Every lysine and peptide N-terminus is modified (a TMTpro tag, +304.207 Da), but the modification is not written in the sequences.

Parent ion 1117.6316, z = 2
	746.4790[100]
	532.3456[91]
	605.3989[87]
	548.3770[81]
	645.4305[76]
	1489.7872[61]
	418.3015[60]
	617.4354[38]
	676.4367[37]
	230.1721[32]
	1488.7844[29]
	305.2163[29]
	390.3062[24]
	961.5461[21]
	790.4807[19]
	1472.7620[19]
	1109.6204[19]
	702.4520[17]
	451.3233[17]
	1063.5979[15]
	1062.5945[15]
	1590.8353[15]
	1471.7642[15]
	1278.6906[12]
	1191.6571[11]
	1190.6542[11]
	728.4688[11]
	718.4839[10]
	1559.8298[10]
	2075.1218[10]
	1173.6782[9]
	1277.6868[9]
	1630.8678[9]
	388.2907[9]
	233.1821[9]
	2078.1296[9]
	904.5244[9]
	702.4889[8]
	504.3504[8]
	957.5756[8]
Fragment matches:
y1 +K 451.3233
y2 +P 548.3770
y3 +G 605.3989
y4 +A 676.4367
y5 +N 790.4807
y6 +N 904.5244
y7 +G 961.5461
y8 +T 1062.5945
y10 +GA 1190.6542
y11 +S 1277.6868
y13 +PN 1488.7844
b1 +L 418.3015
b2 +N 532.3456
b3 +I 645.4305
b4 +T 746.4790
b6 +PN 957.5756
y13-NH3 1471.7642
b4-H2O 728.4688
a1 390.3062
a2 504.3504
a3 617.4354
a4 718.4839
whole tag 305.2163
y8 M+1 1063.5979
y10 M+1 1191.6571
y11 M+1 1278.6906
y13-NH3 M+1 1472.7620
Call: LNITPNSGATGNNAGPK (0.99)
Calculated mass: 2233.2312 Da
Intensity explained: 80%
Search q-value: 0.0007
Source protein: Protein NDRG1 (Ndrg1, Q62433)
Residues: 372-388
Precursor neutral mass: 2233.249 Da
Stretches of unproven order: P5-N6, G8-A9

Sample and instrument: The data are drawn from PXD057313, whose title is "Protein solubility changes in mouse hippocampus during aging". Derived from Mus musculus. Sample conditions: run type: fraction series; material: hippocampus; fraction: 8. The digestion used trypsin. Mass spectrometer Orbitrap Exploris 480, fragmentation HCD.